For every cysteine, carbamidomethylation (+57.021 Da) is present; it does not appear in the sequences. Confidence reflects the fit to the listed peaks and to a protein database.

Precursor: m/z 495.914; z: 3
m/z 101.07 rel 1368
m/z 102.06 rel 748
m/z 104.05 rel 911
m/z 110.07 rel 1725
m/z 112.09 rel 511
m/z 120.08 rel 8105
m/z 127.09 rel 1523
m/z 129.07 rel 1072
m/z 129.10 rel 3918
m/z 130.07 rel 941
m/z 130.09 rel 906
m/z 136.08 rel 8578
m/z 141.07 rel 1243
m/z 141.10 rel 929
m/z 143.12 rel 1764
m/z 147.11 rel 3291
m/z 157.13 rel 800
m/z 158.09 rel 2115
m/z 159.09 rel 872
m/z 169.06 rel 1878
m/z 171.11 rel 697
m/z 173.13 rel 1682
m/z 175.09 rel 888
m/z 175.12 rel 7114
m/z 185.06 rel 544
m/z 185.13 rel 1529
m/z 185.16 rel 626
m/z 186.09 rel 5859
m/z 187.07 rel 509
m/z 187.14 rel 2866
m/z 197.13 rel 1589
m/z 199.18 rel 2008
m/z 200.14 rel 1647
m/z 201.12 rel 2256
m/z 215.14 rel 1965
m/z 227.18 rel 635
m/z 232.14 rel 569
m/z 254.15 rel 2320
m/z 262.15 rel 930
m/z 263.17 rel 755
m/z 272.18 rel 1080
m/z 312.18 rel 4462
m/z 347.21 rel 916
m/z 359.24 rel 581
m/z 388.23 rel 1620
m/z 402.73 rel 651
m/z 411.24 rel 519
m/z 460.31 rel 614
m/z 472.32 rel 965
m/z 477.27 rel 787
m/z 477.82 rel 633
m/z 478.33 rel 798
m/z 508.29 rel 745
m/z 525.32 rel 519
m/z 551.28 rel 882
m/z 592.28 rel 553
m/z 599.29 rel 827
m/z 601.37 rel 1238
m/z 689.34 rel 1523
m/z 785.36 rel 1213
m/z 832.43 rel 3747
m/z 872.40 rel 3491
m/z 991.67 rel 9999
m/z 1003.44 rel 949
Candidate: ANILAMSWTADHR
Confidence in the match: 99%
Molecular formula: C64H100N20O19S
Calculated mass: 1484.7194 Da
Cleavages seen: 7 of 12
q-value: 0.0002
From protein: Dihydrolipoamide acetyltransferase component of pyruvate dehydrogenase complex (Tb05.45E22.630, Q57Z16)
Location: 397-409
Order not shown by the fragments: A1-N2, I3-A5, T9-D11
Identified fragments:
175.12  y1
186.09  b2
312.18  y2
872.40  y7
158.09  a2
169.06  b2-NH3
110.07  imm. H
785.36  y6
1003.44  y8
104.05  imm. M
159.09  imm. W
599.29  y5
112.09  imm. R-NH3

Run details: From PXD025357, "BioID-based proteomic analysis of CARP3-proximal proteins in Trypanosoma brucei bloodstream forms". Species of origin: Trypanosoma brucei. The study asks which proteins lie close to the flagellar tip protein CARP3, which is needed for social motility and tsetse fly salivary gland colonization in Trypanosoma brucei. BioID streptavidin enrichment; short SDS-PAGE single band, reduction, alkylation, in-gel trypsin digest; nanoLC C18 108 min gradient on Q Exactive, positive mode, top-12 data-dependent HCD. Experimental condition: material: cells; time: bloodstream form. Digestion protease: trypsin. MS/MS acquired on Q Exactive. These are deconvoluted peaks, so an ion of higher charge, the precursor included, can appear at its 1+ m/z.